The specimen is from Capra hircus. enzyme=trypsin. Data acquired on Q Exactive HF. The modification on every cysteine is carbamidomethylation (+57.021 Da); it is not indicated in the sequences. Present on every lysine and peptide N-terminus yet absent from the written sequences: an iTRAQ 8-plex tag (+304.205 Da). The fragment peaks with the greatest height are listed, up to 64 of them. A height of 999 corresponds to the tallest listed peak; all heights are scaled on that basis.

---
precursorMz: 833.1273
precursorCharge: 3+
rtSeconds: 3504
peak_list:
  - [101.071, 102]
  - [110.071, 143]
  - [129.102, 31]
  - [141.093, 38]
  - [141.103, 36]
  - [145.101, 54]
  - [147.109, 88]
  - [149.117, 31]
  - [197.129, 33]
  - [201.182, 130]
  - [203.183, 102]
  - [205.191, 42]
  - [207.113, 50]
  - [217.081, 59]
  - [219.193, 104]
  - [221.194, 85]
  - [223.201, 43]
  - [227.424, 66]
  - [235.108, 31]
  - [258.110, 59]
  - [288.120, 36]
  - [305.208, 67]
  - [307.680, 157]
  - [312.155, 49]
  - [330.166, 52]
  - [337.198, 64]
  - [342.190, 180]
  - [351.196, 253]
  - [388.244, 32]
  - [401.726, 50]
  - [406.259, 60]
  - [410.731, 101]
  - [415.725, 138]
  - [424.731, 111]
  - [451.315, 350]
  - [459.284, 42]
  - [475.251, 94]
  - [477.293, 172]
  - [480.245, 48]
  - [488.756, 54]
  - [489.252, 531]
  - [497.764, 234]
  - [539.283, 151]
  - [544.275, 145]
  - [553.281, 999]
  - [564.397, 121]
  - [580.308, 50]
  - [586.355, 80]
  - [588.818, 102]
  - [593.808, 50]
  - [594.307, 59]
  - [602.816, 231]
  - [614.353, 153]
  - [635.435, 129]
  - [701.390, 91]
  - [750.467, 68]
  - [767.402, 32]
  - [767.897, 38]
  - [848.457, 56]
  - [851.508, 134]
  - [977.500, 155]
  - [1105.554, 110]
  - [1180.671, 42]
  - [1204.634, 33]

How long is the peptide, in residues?
17 residues.

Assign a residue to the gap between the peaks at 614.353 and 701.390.
With a residue mass of 87.032, serine (S) matches the gap of 87.037.

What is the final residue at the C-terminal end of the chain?
Lysine, written K.

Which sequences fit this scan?
TAHSFEQVLTDITDAIK, very high

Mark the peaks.
b7²⁺ at 553.281; b6²⁺ at 489.252; y1 at 451.315; b4²⁺ at 351.196; b8²⁺ at 602.816; b4-H2O²⁺ at 342.190; b2 at 477.293; b3²⁺ at 307.680; b6 at 977.500; b3 at 614.353; b7-H2O²⁺ at 544.275; immonium H at 110.071; b5-H2O²⁺ at 415.725; y5 at 851.508; y3 at 635.435; y2 at 564.397; b5²⁺ at 424.731; b7 at 1105.554; immonium Q at 101.071; b4 at 701.390; a3 at 586.355; y4 at 750.467; b1 at 406.259; int. TD at 217.081; b8-NH3²⁺ at 594.307; int. EQ at 258.110; b5 at 848.457; int. LTD at 330.166; int. SF-CO at 207.113; b8-H2O²⁺ at 593.808; int. LTD-H2O at 312.155; b6-H2O²⁺ at 480.245; b2-H2O at 459.284; y8 at 1180.671; b11²⁺ 13C at 767.897; int. TDA at 288.120; b8 at 1204.634; b11²⁺ at 767.402; int. SF at 235.108

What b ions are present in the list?
b1, b2, b3, b4, b5, b6, b7, b8 and b11.

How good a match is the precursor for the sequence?
Computed m/z 833.1301, giving -3.4 ppm error.